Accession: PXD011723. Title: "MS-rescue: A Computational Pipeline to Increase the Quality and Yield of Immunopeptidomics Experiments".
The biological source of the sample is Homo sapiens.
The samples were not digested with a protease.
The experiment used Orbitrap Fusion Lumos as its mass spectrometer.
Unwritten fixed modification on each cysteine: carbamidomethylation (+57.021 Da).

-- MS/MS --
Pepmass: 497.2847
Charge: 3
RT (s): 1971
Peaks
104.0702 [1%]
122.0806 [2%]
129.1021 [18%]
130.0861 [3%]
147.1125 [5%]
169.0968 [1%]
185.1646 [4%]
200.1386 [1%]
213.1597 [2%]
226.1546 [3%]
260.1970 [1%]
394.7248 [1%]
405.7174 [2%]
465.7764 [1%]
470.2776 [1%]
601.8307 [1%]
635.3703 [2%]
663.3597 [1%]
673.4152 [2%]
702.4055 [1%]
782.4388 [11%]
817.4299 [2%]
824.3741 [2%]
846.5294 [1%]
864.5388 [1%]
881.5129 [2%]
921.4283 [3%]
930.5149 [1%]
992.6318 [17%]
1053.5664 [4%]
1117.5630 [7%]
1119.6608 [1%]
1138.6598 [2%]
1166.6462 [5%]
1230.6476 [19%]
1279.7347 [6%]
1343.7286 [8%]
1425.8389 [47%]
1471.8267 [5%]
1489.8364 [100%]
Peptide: RM[Oxidation]KKLDEEALLK
Est. probability: 0.99
Not ruled out: none
Cleavages seen: 6 of 11; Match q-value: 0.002; Source protein: U4/U6.U5 tri-snRNP-associated protein 1 (SART1, O43290); Protein's organism: Homo sapiens; Observed mass: 1488.832 Da; Order not fixed by the main ion series: R1-K4, E7-A9
Labelled peaks: y1-H2O at 129.1021, y1-NH3 at 130.0861, y1 at 147.1125, y2 at 260.1970, b6 2+ at 394.7248, b11-H2O 2+ at 663.3597, b5 at 673.4152, y6 at 702.4055, y7 at 817.4299, y8 at 930.5149, b9-CH4SO at 1053.5664, b9 at 1117.5630, b10-CH4SO at 1166.6462, b10 at 1230.6476, b11-CH4SO at 1279.7347, b11 at 1343.7286, precursor at 1489.8364